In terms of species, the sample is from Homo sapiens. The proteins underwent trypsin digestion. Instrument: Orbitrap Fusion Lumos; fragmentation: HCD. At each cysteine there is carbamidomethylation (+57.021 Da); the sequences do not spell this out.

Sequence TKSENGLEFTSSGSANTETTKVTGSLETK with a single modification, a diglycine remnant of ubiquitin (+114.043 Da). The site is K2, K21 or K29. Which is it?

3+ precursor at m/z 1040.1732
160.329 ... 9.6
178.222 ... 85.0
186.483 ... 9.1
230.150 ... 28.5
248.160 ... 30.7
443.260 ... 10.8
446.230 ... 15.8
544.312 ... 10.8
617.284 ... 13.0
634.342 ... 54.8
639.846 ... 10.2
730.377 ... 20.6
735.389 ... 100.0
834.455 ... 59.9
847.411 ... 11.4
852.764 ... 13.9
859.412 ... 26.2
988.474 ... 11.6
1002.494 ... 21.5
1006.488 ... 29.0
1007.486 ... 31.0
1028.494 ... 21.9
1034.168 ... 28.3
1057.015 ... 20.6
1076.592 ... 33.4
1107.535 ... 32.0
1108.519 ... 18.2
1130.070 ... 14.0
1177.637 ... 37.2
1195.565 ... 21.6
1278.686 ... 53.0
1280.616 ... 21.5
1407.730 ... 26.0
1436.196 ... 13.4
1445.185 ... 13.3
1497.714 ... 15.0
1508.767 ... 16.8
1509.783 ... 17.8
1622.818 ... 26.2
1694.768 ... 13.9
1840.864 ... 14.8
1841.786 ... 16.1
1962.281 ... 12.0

The answer is K21, corresponding to TKSENGLEFTSSGSANTETTK(gg)VTGSLETK. On the basis of y6 at 634.342, y7 at 735.389 and y8 at 834.455, the site that fits is K21, not K29. y9 at 1076.592, y10 at 1177.637 and y11 at 1278.686 can be explained by K21 but not by K2.

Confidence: high
Peak annotations: 248.160 -> y2, 634.342 -> y6, 735.389 -> y7, 834.455 -> y8, 1076.592 -> y9, 1177.637 -> y10, 1278.686 -> y11, 639.846 -> y11^2+, 1407.730 -> y12, 1508.767 -> y13, 1622.818 -> y14, 1057.015 -> y20^2+, 1445.185 -> y27^2+, 230.150 -> b2, 446.230 -> b4, 617.284 -> b6, 730.377 -> b7, 859.412 -> b8, 1006.488 -> b9, 1107.535 -> b10, 1436.196 -> b27^2+, 988.474 -> b9-H2O, 1694.768 -> b17-NH3, 1034.168 -> precursor-H2O^3+, 443.260 -> TK(gg)V internal, 544.312 -> TTK(gg)V internal, 1007.486 -> b9 isotope, 1509.783 -> y13 isotope